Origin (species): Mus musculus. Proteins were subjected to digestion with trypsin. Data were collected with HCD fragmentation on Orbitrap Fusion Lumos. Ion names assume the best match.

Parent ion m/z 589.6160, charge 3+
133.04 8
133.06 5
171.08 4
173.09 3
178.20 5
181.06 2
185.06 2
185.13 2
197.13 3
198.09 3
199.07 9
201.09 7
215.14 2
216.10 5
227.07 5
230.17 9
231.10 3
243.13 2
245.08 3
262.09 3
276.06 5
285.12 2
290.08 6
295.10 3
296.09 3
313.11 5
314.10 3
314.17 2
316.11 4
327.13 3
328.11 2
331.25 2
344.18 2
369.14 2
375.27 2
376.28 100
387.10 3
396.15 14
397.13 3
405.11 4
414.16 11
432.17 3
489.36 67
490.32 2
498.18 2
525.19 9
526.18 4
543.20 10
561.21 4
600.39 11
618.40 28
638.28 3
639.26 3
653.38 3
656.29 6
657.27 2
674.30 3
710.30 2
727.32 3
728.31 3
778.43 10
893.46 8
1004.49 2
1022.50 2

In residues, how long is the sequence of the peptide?
Residue count: 13.

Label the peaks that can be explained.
{"y1": 376.28, "y2": 489.36, "y3": 618.40, "y4": 778.43, "y5": 893.46, "y6": 1022.50, "b4": 432.17, "b5": 561.21, "b6": 674.30, "y3-H2O": 600.39, "y6-H2O": 1004.49, "b2-H2O": 199.07, "b3-H2O": 313.11, "b3-NH3": 314.10, "b4-H2O": 414.16, "b5-H2O": 543.20, "b6-H2O": 656.29, "b6-NH3": 657.27, "b7-H2O": 727.32, "b7-NH3": 728.31, "internal AE-CO": 173.09, "internal LA": 185.13, "internal NT-H2O": 198.09, "internal AE": 201.09, "internal EL-CO": 215.14, "internal NT": 216.10, "internal ED-H2O": 227.07, "internal TE": 231.10, "internal EL": 243.13, "internal ED": 245.08, "internal C[Carbamidomethyl]E-CO": 262.09, "internal DC[Carbamidomethyl]": 276.06, "internal C[Carbamidomethyl]E": 290.08, "internal ELA": 314.17, "internal AED": 316.11, "internal TEL": 344.18, "internal EDC[Carbamidomethyl]-H2O": 387.10, "internal EDC[Carbamidomethyl]": 405.11, "Imm-C(cam)": 133.04, "tag ion": 230.17}

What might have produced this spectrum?
ESNTELAEDC[Carbamidomethyl]EIK[TMT6plex]
Estimated confidence: 99%

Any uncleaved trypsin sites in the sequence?
No missed cleavages.

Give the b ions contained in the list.
b4, b5 and b6.

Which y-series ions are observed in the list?
y1, y2, y3, y4, y5 and y6.

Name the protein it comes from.
Kininogen-1 (Kng1, O08677), residues 330 to 342.